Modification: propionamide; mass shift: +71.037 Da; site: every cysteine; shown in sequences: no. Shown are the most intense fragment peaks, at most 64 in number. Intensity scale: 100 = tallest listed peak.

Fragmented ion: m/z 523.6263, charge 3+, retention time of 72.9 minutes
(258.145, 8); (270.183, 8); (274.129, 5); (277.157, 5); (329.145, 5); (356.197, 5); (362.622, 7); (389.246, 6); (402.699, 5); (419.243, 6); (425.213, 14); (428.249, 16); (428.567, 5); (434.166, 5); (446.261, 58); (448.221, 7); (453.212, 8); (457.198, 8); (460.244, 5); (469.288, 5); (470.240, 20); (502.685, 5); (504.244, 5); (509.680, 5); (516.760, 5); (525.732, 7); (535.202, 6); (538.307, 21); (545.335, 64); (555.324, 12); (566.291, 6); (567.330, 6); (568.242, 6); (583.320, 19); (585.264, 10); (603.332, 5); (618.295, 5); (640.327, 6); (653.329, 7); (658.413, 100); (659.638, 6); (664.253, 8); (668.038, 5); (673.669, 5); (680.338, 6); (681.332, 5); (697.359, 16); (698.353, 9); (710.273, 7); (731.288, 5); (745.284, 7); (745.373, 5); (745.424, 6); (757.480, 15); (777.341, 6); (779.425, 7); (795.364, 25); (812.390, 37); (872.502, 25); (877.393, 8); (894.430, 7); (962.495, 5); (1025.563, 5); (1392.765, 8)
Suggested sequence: LNQNLNDVLVGLEK 99%
Modified residues: none; Formula: C68H117N19O23; Calculated mass: 1567.8570 Da; Matched intensity: 62%; Bonds covered: 9 of 13; From protein: Myc box-dependent-interacting protein 1 (BIN1, O00499); Protein's organism: Homo sapiens; Observed mass: 1567.857 Da
What each peak is: {"389.25": "y(3)", "446.26": "y(4)", "545.34": "y(5)", "658.41": "y(6)", "757.48": "y(7)", "872.50": "y(8)", "356.20": "b(3)", "470.24": "b(4)", "583.32": "b(5)", "697.36": "b(6)", "812.39": "b(7)", "258.15": "y(2)-H2O", "428.25": "y(4)-H2O", "453.21": "b(4)-NH3", "566.29": "b(5)-NH3", "680.34": "b(6)-NH3", "795.36": "b(7)-NH3", "894.43": "b(8)-NH3", "555.32": "a(5)", "270.18": "int LVG", "329.15": "int NDV"}

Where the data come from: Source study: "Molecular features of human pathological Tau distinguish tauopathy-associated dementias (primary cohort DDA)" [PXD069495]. Biological source: Homo sapiens. Sample details: material: cerebral cortex; clinical group: chronic traumatic encephalopathy; extract: sarkosyl-insoluble fraction. Proteins were digested with trypsin. The data come from timsTOF Pro.